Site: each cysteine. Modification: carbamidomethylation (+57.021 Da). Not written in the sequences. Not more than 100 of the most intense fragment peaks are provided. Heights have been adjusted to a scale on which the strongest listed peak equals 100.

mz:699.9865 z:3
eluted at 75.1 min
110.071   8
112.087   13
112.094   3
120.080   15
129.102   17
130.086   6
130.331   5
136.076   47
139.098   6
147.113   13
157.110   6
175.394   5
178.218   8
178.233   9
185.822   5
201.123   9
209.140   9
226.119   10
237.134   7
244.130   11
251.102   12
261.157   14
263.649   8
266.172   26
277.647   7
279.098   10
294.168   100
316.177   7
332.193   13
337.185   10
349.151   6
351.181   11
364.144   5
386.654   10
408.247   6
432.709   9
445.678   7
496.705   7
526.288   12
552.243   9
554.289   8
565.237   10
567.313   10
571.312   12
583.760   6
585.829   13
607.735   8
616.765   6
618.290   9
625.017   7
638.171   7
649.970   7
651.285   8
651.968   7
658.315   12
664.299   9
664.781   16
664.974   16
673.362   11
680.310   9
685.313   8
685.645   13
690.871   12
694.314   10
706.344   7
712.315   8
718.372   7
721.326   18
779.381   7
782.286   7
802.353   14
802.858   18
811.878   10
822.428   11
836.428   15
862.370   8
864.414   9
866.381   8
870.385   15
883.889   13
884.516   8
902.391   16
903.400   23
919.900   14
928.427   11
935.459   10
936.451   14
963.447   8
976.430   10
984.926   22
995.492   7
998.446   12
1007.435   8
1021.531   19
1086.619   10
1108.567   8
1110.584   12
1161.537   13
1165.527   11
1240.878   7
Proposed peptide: RHPYFYAPELLYYANK + an iron(III) ion in place of three protons (+52.911 Da) (site open)
How sure: 0.90
Protein: Albumin (ALB, P02769)
Protein's organism: Bos taurus
Explained peaks: {"imm H": 110.071, "imm R-NH3": 112.087, "imm F": 120.080, "y1-H2O+": 129.102, "y1-NH3+": 130.086, "imm Y": 136.076, "y1+": 147.113, "y2-NH3+": 244.130, "y2+": 261.157, "a2+": 266.172, "b4++": 277.647, "b2+": 294.168, "y3+": 332.193, "YAN internal": 349.151, "b5++": 351.181, "b6++": 432.709, "a4+": 526.288, "b4+": 554.289, "b9++": 607.735, "y5+": 658.315, "precursor-NH3+++": 694.314, "b11-NH3++": 712.315, "b12++": 802.353, "b12++ 13C": 802.858, "a6+": 836.428, "b6+": 864.414, "b13++": 883.889, "b7+": 935.459, "b15++": 976.430}

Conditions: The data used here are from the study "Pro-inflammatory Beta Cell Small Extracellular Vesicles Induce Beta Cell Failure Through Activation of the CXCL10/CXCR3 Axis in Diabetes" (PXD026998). Species of origin: Mus musculus. The peptides come from proteins digested with trypsin. Fragmentation was carried out by HCD, with Orbitrap Fusion Lumos as the instrument.